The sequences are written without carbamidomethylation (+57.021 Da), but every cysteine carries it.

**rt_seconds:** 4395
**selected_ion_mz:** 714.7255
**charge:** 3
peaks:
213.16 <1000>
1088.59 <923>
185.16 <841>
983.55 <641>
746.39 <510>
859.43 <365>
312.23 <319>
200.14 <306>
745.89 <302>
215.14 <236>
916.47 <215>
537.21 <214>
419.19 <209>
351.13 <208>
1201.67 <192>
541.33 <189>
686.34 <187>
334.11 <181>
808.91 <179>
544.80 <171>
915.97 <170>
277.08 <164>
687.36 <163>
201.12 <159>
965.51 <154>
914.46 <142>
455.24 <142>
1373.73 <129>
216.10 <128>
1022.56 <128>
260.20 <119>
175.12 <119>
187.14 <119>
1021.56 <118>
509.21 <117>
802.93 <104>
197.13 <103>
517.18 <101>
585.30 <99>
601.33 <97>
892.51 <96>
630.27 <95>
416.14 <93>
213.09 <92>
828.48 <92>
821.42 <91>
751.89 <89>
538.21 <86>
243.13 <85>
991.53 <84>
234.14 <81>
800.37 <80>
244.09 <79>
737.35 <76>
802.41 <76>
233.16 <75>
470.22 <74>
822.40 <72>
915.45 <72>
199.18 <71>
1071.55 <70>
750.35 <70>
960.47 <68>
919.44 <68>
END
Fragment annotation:
234.14	y2
541.33	y5
828.48	y7
991.53	y8
1088.59	y9
544.80	y9^2
1201.67	y10
1373.73	y12
687.36	y12^2
751.89	y13^2
808.91	y14^2
859.43	y15^2
915.97	y16^2
965.51	y17^2
213.16	b2
312.23	b3
185.16	a2
187.14	internal-IT-28
197.13	internal-IT-18
201.12	internal-LS
215.14	internal-IT
216.10	internal-TN
244.09	internal-NE
416.14	internal-NEGD
916.47	y16^2 13C
Suggested sequence: VLVITNEGDLPYMRPPLSK
Certainty: very strong
Modifications: none
Molecular formula: C97H160N24O28S
Error: -0.4 ppm
Explained intensity: 53%
Backbone bonds with an ion: 12 of 18
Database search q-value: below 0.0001

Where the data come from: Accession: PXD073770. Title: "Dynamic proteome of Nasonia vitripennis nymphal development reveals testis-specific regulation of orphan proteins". Species sampled: Nasonia vitripennis. Cleavage enzyme: trypsin. The spectra were recorded on Q Exactive HF.